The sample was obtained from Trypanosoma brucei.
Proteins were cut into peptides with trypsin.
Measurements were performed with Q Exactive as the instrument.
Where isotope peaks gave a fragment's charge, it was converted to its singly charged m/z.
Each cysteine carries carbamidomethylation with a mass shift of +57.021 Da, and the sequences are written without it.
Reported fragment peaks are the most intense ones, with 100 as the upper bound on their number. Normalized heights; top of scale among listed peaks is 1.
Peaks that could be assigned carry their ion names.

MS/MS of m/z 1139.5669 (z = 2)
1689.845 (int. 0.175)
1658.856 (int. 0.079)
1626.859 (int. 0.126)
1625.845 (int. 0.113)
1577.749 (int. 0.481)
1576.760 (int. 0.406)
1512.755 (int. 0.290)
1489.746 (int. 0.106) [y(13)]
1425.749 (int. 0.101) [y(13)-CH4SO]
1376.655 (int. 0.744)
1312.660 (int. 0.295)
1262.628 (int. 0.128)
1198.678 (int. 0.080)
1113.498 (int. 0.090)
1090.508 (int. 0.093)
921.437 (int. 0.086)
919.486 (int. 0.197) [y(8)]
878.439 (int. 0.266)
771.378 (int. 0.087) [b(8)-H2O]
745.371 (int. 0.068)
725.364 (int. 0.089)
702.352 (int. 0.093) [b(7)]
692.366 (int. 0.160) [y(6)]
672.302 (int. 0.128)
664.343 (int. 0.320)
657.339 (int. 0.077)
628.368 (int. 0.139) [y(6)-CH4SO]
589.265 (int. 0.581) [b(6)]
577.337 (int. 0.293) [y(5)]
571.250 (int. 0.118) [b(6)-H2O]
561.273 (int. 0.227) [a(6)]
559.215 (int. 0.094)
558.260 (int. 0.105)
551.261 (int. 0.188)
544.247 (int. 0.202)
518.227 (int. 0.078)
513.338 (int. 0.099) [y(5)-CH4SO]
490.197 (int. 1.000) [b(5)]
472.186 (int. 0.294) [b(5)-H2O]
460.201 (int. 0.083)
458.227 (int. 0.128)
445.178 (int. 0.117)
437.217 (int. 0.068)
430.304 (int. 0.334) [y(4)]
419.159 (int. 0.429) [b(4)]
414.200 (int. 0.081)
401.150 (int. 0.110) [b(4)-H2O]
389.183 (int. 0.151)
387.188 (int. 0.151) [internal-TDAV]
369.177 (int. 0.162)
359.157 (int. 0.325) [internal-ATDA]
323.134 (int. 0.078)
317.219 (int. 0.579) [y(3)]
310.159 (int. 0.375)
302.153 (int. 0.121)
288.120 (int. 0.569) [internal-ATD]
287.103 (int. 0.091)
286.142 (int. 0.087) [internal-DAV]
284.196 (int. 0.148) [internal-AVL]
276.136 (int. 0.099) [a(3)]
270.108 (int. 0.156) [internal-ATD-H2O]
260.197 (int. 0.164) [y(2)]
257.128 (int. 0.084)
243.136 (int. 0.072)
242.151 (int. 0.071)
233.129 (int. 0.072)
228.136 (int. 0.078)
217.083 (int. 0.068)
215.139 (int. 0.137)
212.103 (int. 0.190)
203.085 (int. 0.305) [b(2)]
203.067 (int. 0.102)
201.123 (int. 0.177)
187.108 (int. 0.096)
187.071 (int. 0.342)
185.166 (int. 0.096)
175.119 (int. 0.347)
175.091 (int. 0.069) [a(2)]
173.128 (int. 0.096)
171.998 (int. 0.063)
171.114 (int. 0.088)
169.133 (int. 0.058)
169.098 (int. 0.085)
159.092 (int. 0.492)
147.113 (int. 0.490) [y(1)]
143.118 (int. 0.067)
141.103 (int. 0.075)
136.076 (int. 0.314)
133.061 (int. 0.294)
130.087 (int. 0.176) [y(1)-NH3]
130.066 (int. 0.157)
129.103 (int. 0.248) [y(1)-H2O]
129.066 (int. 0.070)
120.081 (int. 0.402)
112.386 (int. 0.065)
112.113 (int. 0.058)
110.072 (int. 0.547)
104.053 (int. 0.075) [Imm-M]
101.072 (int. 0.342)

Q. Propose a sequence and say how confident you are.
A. {"MATDAVLSLDNDLNLDM(ox)IGIK": "98%"}